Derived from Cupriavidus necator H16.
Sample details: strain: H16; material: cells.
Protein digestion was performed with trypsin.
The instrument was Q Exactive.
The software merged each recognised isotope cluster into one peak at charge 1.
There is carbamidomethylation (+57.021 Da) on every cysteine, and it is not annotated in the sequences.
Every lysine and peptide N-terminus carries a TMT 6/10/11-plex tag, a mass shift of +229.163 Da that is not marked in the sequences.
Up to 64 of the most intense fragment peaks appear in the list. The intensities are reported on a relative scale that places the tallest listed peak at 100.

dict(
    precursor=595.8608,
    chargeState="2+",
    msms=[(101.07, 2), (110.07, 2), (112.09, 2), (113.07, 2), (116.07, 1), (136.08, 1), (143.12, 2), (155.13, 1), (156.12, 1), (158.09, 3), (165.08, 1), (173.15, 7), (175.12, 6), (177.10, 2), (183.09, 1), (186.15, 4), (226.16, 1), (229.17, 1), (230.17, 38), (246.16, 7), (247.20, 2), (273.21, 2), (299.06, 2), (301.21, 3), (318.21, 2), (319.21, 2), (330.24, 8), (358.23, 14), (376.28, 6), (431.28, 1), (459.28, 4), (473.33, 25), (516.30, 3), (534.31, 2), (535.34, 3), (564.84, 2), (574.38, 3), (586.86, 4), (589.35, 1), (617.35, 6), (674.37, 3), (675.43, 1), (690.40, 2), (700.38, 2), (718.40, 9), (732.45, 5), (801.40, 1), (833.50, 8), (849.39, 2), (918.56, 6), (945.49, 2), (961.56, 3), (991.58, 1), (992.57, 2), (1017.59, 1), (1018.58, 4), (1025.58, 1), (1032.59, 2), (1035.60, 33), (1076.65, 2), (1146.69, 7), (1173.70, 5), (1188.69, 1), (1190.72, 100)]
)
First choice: QTGTTPK, very strong
Mods: only the fixed ones
Elemental formula: C46[13C]8H93N11[15N]2O16
Error: -0.2 ppm
Matched intensity: 63%
Cleavages seen: 6 of 6
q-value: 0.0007
Protein match: Glutathione peroxidase (H16_A0065, Q0KFK4)
Position in protein: 155-161
Species: Cupriavidus necator
Precursor neutral mass: 1189.707 Da
Fragment ions: 1190.72 [prec]; 230.17 [cleaved tag]; 473.33 [y2]; 358.23 [b1]; 718.40 [b5]; 833.50 [y6]; 330.24 [a1]; 376.28 [y1]; 617.35 [b4]; 732.45 [y5]; 586.86 [prec-18^2+]; 459.28 [b2]; 516.30 [b3]; 574.38 [y3]; 690.40 [a5]; 101.07 [imm(Q)]; 700.38 [b5-18]; 589.35 [a4]; 431.28 [a2]; 675.43 [y4]